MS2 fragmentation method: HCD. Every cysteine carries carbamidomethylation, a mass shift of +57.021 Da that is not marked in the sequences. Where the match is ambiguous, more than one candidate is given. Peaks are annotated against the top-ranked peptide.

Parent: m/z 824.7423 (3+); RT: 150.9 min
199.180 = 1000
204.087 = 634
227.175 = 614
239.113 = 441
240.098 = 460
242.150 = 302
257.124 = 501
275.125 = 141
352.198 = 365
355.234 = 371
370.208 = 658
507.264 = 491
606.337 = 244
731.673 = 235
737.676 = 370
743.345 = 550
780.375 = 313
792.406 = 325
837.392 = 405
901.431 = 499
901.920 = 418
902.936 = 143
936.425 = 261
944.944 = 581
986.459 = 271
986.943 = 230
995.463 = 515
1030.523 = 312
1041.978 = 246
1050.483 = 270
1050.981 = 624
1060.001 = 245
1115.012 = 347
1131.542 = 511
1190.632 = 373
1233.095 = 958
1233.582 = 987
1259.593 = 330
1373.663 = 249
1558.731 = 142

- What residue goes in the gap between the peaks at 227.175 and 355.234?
  The distance between the peaks is 128.059, which fits the residue mass of glutamine (Q), 128.059.

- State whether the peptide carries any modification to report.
  Negative.

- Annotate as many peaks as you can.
  y3 +HTI = 370.21; y4 +H = 507.26; y5 +V = 606.34; y6 +W = 792.41; y8 +TH = 1030.52; y10 +ND = 1259.59; y12 +WL = 1558.73; y13++ +D = 837.39; y15++ +GA = 901.43; y16++ +S = 944.94; y17++ +T = 995.46; b2 +LL = 227.18; b3 +Q = 355.23; y3-H2O = 352.20; y16-NH3++ = 936.43; y17-H2O++ = 986.46; y17-NH3++ = 986.94; y18-H2O++ = 1050.48; y18-NH3++ = 1050.98; y19-NH3++ = 1115.01; a2 = 199.18; int. TH = 239.11; int. LQ = 242.15; int. QQ = 257.12; int. HH = 275.13

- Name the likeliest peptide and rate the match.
  1) LLQQTSGADWLNDTHWVHHTI (prob. 0.99)